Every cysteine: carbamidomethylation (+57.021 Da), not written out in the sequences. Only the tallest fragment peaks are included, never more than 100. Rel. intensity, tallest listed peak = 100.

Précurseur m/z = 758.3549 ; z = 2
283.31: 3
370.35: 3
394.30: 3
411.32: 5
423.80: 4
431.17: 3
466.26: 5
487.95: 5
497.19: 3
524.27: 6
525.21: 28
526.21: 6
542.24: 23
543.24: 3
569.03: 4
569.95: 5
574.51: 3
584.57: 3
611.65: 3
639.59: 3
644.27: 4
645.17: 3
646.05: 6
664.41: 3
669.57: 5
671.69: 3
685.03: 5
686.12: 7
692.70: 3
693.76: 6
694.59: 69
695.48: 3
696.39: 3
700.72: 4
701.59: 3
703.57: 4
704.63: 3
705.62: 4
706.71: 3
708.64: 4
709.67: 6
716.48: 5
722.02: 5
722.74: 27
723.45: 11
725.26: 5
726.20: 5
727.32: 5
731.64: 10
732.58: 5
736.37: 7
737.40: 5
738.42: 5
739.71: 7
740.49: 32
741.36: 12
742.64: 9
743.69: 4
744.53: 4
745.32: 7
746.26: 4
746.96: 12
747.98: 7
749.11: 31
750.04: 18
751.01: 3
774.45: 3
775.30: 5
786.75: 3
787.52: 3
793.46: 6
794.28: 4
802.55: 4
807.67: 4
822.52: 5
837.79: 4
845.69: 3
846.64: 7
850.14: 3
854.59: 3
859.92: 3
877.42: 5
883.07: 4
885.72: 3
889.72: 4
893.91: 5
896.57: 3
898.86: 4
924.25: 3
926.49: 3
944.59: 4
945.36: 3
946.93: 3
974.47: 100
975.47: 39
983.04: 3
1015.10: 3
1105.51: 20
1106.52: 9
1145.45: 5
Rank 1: AGPGQMPGSCEAVVR
Assignment confidence: very strong, 99%
Lower-ranked matches: none found
Formula: C61H102N20O21S2
Calculated monoisotopic mass: 1514.6970 Da
Precursor error: -1.1 ppm
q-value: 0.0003
Order not shown by the fragments: P3-Q5, G8-R15
Ions assigned: 524.27 (b6-H2O), 525.21 (b6-NH3), 526.21 (b6-NH3 M+1), 542.24 (b6), 543.24 (b6 M+1), 694.59 (y13 2+), 722.74 (y14 2+), 749.11 (prec-H2O 2+), 877.42 (y8), 974.47 (y9), 975.47 (y9 M+1), 1105.51 (y10), 1106.52 (y10 M+1)

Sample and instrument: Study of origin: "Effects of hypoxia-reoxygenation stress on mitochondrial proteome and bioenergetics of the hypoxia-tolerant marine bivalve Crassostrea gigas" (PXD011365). The sample originates from Magallana gigas. Sample details: material: gill mitochondria; extract: phosphoprotein-enriched mitochondrial proteins. enzyme=trypsin. The fragment scans are low resolution (about ±0.5 m/z).